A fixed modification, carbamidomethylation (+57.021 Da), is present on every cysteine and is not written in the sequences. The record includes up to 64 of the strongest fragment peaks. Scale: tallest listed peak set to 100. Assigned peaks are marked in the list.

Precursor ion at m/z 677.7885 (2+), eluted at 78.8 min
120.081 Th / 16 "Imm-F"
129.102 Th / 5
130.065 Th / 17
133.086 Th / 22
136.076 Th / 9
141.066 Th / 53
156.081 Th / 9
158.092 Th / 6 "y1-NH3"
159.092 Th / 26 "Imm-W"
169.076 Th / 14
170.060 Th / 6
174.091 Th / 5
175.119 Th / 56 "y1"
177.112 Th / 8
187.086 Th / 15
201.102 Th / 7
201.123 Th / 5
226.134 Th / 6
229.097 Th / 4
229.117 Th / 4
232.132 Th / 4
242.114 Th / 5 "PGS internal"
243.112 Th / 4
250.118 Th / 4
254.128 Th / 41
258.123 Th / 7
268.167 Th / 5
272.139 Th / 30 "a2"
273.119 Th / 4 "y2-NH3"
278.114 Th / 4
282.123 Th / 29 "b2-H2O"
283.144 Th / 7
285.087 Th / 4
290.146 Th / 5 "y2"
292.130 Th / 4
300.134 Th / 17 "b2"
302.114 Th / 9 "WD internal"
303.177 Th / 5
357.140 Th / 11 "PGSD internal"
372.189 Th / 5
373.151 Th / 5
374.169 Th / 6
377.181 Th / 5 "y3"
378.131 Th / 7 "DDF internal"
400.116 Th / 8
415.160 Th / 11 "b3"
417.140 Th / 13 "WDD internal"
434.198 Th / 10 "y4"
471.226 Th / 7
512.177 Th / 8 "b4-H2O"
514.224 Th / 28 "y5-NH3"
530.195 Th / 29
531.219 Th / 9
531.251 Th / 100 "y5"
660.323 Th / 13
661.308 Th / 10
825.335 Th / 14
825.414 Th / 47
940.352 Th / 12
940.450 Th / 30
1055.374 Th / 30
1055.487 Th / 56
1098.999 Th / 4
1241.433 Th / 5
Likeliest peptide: (ac)-AWDDFFPGSDR - very strong
Modified residues: acetylation on the N-terminus
Matched intensity: 41%
Bonds covered: 7 of 10
Protein match: PRA1 family protein 3 (ARL6IP5, O75915)
Protein positions: 10-20
Taxon: Homo sapiens
Order taken from the database: A1-W2, D4-F6

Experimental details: The sample derives from Homo sapiens. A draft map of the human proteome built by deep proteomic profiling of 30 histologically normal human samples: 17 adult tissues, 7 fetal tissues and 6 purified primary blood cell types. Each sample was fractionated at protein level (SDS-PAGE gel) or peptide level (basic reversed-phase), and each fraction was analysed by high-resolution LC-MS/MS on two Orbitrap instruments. Recorded for this sample: clinical group: histologically normal; time: adult; material: adrenal gland; extract: SDS-PAGE gel protein fractionation; method: gel fractionation, LTQ Orbitrap Elite; fraction: 03. The peptides come from proteins digested with trypsin. Spectra were acquired by HCD fragmentation.